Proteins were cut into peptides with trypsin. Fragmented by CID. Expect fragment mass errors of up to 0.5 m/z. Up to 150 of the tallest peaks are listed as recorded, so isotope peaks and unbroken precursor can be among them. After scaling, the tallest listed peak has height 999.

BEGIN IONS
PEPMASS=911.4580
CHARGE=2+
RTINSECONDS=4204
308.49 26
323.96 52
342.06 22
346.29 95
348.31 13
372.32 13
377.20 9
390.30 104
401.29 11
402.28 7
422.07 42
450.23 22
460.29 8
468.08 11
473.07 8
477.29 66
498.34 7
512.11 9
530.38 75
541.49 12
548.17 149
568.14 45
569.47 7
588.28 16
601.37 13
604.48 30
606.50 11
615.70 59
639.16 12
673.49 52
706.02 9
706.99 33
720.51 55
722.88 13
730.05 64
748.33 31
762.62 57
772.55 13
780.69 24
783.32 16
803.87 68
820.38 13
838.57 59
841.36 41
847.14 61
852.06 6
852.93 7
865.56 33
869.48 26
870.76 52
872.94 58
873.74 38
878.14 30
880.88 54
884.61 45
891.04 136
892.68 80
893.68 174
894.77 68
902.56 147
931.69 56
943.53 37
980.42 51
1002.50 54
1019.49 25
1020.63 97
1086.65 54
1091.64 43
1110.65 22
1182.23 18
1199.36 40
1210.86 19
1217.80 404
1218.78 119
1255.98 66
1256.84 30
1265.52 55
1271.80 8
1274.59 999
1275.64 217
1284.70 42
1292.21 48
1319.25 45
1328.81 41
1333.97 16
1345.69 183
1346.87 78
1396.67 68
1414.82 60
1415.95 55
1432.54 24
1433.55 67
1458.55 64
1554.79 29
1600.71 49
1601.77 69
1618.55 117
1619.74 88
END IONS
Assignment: ESFLAGPTQATDTLWGK (secure)
Modifications: none | Share of listed intensity explained: 56% | Cleavages seen: 9 of 16 | Protein's organism: Butyrivibrio fibrisolvens | Neutral mass: 1820.901 Da | Order not shown by the fragments: S2-F3, P7-T8, Q9-D12, T13-L14, G16-K17
Peak annotations:
- y3, 390.30
- y5, 604.48
- y9, 1019.49
- y11, 1217.80
- y12, 1274.59
- y13, 1345.69
- y13^2, 673.49
- y14^2, 730.05
- y16^2, 847.14
- b4, 477.29
- b5, 548.17
- b14, 1432.54
- b15, 1618.55
- b3-H2O, 346.29
- b5-H2O, 530.38
- b11-NH3, 1086.65
- b14-H2O, 1414.82
- b15-H2O, 1600.71
- b15-NH3, 1601.77
- precursor-H2O^2, 902.56
- y11 iso1, 1218.78
- y12 iso1, 1275.64
- y13 iso1, 1346.87
- b14-H2O iso1, 1415.95
- b15 iso1, 1619.74